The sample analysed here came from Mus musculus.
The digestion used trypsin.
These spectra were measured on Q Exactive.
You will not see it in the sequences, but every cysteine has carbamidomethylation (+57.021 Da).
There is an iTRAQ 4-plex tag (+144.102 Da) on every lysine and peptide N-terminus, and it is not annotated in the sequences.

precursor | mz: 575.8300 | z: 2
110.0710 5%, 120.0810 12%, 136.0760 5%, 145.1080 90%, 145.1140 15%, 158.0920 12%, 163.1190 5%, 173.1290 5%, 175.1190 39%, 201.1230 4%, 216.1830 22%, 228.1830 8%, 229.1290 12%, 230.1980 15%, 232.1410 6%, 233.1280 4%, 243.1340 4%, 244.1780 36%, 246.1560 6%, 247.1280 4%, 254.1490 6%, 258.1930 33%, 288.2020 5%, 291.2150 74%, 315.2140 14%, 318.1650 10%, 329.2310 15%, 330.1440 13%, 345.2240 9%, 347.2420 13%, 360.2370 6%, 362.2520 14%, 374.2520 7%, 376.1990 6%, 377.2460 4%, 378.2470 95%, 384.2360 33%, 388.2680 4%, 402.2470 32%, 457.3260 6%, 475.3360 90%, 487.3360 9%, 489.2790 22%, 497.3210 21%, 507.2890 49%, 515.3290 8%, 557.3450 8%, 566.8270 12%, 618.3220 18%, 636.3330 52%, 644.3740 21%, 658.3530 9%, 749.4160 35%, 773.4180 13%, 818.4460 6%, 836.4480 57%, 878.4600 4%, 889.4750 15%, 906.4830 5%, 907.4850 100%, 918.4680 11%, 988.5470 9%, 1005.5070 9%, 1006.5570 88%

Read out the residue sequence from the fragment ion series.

Converting the precursor at m/z 575.8300 (2+) to neutral mass gives 1149.645 Da.

Starting from water plus a proton (19.018), the y series reads from the C-terminus:
y1 291.2150: +272.1972 = K(+144.10)
y2 378.2470: +87.0320 = S
y3 507.2890: +129.0420 = E
y4 636.3330: +129.0440 = E
y5 749.4160: +113.0830 = L/I
y6 836.4480: +87.0320 = S
y7 907.4850: +71.0370 = A
From the last y ion to the intact peptide (MH+): 243.17 = V with the terminal +144.10

b series read N-terminus first; origin at a proton (1.007):
b1 244.1780: +243.1707 = V with the terminal +144.10
b2 315.2140: +71.0360 = A
b3 402.2470: +87.0330 = S
b4 515.3290: +113.0820 = L/I
b5 644.3740: +129.0450 = E
b6 773.4180: +129.0440 = E
Final b -> MH+ less water: 359.22 = possibly K(+144.10) + S

So the match is VASLEESK, and its mass works out to 1149.648 Da. These steps cannot tell L from I.

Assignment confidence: 99%
Assignments:
291.22  y1
378.25  y2
507.29  y3
636.33  y4
749.42  y5
836.45  y6
907.49  y7
244.18  b1
315.21  b2
402.25  b3
515.33  b4
644.37  b5
773.42  b6
360.24  y2-H2O
489.28  y3-H2O
618.32  y4-H2O
889.48  y7-H2O
384.24  b3-H2O
497.32  b4-H2O
216.18  a1
374.25  a3
487.34  a4
566.83  prec-H2O(2+)
173.13  internal SL-CO
201.12  internal SL
243.13  internal LE
145.11  tag ion